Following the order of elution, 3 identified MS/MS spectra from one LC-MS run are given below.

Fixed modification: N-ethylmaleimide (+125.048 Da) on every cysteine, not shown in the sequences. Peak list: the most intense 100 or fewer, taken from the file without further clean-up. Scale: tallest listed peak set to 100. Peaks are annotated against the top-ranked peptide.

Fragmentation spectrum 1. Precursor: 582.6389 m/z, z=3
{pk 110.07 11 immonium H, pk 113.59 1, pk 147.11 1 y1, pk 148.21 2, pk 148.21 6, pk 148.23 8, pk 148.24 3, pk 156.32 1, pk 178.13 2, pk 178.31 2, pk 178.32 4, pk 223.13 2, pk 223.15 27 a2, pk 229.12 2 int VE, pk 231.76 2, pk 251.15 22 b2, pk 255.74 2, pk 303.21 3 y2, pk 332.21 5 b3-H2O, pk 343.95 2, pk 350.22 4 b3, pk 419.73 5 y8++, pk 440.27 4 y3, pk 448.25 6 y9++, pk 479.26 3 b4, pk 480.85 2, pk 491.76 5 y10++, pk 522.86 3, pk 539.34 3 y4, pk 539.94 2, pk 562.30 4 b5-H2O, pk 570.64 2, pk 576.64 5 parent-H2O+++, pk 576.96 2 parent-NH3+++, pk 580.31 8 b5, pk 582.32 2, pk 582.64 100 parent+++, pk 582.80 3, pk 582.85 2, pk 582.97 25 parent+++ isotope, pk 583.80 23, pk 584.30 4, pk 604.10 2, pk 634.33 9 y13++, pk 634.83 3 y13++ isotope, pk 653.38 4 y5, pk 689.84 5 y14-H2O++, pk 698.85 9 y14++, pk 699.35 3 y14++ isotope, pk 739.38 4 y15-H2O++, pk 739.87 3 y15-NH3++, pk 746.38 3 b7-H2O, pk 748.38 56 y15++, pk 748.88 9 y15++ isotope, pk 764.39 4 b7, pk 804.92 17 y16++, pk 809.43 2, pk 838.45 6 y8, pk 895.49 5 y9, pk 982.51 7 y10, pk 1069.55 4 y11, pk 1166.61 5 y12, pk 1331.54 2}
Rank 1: HIVETPSSGGGANVHRK (very high, 99%)
PTMs: none; Theoretical neutral mass: 1744.8969 Da; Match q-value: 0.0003; Observed mass: 1744.895 Da

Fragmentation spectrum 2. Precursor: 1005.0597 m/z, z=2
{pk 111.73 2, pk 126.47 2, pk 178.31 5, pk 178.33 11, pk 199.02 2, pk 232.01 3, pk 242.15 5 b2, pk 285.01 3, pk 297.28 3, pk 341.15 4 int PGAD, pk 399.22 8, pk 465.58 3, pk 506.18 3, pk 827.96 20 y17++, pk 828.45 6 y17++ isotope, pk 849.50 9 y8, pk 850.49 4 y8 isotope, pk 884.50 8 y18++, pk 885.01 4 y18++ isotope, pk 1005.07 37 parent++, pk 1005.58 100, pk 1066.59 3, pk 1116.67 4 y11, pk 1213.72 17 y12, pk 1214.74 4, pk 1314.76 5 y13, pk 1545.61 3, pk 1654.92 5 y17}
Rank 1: LQLPGADTPPAVPSRPAPPK (high, 90%)
PTMs: none; Theoretical neutral mass: 2008.1106 Da; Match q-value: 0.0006; Observed mass: 2008.105 Da

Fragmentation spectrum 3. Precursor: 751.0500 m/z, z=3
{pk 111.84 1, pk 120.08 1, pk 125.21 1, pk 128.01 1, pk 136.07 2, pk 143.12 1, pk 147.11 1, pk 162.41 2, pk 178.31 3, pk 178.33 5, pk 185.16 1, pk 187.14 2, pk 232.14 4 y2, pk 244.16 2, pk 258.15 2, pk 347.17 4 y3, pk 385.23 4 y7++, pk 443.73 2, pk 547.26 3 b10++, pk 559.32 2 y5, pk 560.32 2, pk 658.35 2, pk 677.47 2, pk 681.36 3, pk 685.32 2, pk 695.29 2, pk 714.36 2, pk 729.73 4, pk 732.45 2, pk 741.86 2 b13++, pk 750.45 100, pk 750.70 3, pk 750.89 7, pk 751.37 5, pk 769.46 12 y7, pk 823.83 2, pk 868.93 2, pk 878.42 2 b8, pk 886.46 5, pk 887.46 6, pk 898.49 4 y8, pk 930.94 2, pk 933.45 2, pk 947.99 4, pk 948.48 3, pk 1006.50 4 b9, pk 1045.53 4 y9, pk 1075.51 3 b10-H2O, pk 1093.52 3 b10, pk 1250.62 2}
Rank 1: DAELAHQLQSLM(+15.99)EPLLVDGR (high, 90%)
PTMs: oxidation on M12; Theoretical neutral mass: 2250.1314 Da; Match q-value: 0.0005; Protein's organism: Rhodotorula toruloides; Observed mass: 2250.128 Da

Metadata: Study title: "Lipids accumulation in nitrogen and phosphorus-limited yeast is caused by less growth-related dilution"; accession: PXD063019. Organisms in this study: Yarrowia lipolytica and Rhodotorula toruloides. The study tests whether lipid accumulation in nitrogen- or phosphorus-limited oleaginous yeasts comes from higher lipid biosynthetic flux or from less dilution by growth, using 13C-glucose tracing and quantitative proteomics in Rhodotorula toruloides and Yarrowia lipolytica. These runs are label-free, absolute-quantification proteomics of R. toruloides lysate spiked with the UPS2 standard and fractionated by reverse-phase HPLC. Recorded for this sample: strain: IFO0880; material: cells; method: label-free data-dependent acquisition, Orbitrap Fusion Lumos. The digestion used trypsin. Precursor fragmentation: HCD.